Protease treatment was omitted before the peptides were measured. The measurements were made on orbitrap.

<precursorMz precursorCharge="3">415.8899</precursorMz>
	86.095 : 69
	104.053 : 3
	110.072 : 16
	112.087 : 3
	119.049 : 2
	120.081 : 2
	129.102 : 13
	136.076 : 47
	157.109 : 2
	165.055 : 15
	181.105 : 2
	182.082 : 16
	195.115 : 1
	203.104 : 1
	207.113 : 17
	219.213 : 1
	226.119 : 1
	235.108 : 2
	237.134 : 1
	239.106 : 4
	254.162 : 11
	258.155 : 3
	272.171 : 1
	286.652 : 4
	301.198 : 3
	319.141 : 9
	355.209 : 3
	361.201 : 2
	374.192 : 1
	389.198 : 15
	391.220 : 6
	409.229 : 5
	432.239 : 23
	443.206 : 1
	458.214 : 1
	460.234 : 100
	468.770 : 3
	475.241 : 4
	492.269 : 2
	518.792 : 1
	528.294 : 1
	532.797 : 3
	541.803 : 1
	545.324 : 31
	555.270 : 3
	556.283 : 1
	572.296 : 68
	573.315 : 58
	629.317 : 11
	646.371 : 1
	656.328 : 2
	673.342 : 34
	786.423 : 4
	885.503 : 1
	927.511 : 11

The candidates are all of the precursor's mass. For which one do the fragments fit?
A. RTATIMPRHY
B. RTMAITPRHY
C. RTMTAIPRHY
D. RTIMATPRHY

B.

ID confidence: confident
Peak identities: L/I immonium at 86.095 | M immonium at 104.053 | H immonium at 110.072 | R-NH3 immonium at 112.087 | Y immonium at 136.076 | y1 at 182.082 | int PR at 254.162 | b2 at 258.155 | y4++ at 286.652 | y2 at 319.141 | int TPR at 355.209 | a3 at 361.201 | b3 at 389.198 | int PRH at 391.220 | a4 at 432.239 | b4-NH3 at 443.206 | y3-NH3 at 458.214 | b4 at 460.234 | y3 at 475.241 | int TPRH at 492.269 | b9++ at 532.797 | a5 at 545.324 | y4-NH3 at 555.270 | b5-NH3 at 556.283 | y4 at 572.296 | b5 at 573.315 | y5 at 673.342 | y6 at 786.423 | b8 at 927.511